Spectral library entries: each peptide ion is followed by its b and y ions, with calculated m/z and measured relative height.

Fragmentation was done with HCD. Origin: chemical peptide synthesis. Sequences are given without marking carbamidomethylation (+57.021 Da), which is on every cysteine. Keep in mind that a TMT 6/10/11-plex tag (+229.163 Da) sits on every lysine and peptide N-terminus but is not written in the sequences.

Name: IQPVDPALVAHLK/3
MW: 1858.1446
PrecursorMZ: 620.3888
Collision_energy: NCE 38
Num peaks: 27
313.71 500 y3++
343.25 200 b1
349.23 180 y4++
376.28 859 y1
398.77 90 y5++
455.31 60 y6++
471.31 659 b2
489.36 999 y2
490.83 20 y7++
539.35 180 y8++
568.37 20 b3
596.87 10 y9++
626.42 579 y3
667.43 180 b4
685.90 20 b11++
694.93 30 y11++
697.46 519 y4
782.46 889 b5
796.52 190 y5
879.51 20 b6
909.61 50 y6
950.55 450 b7
980.65 10 y7
1063.63 160 b8
1077.70 40 y8
1162.70 50 b9
1233.74 70 b10

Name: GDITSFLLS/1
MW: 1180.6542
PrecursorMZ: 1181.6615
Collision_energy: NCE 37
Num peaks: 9
287.19 50 b1
402.22 999 b2
515.30 280 b3
616.35 320 b4
667.37 30 y6
703.38 480 b5
850.45 350 b6
963.53 170 b7
1076.62 30 b8

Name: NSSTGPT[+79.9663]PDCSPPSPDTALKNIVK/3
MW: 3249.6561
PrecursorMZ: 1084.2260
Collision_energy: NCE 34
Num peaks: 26
344.21 100 b1
376.28 509 y1
431.25 70 b2
475.34 150 y2
518.28 130 b3
530.37 70 y5++
586.91 50 y6++
588.43 70 y3
619.32 180 b4
622.43 50 y7++
672.95 480 y8++
676.35 300 b5
702.47 140 y4
778.99 300 y10++
822.51 80 y11++
871.03 160 y12++
919.56 999 y13++
954.41 60 b7
963.08 60 y14++
1043.09 190 y15++
1059.73 90 y5
1149.13 370 y17++
1172.81 50 y6
1239.64 60 y18++
1344.90 50 y8
1556.98 110 y10

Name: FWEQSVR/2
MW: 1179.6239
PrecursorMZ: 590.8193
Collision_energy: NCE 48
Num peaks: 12
175.12 999 y1
274.19 60 y2
361.22 50 y3
377.24 270 b1
489.28 250 y4
563.32 140 b2
618.32 30 y5
692.36 350 b3
804.40 30 y6
820.42 40 b4
907.45 10 b5
1006.52 20 b6